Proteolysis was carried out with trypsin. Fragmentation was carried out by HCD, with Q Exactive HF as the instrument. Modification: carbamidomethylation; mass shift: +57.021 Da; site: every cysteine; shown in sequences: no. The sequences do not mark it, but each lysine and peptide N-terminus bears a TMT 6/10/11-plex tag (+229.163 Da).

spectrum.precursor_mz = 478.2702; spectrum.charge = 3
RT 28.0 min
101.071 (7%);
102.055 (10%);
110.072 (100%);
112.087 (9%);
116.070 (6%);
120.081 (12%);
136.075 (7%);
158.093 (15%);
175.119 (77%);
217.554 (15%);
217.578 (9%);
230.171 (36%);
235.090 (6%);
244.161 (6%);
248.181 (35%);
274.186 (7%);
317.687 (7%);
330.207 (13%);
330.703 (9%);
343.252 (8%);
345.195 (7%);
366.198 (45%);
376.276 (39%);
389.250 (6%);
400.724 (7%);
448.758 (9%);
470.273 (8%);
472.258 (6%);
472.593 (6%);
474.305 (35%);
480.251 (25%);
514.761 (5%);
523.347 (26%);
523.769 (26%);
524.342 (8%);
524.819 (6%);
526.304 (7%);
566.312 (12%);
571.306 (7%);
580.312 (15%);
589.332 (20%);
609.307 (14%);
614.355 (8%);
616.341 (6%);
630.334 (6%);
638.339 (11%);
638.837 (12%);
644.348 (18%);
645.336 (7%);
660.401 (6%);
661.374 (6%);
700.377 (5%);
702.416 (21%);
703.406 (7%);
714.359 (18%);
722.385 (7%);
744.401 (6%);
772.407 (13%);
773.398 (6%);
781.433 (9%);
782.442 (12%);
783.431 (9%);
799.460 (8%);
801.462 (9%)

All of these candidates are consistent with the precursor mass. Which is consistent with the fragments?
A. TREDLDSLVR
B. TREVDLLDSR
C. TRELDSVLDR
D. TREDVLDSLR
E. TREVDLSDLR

Best fit: A
b and y ion matches: 10 for A, 2 for B, 3 for C, 4 for D and 2 for E.

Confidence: confident
Fragment assignments: 175.119: y_1, 274.186: y_2, 474.305: y_4, 589.332: y_5, 702.416: y_6, 244.161: b_2++, 366.198: b_4++, 480.251: b_6++, 523.769: b_7++, 580.312: b_8++, 158.093: y_1-NH3, 714.359: b_4-NH3, 514.761: b_7-H2O++, 571.306: b_8-H2O++, 472.593: p-NH3+++, 102.055: imm(E), 112.087: imm(R-NH3), 230.171: whole tag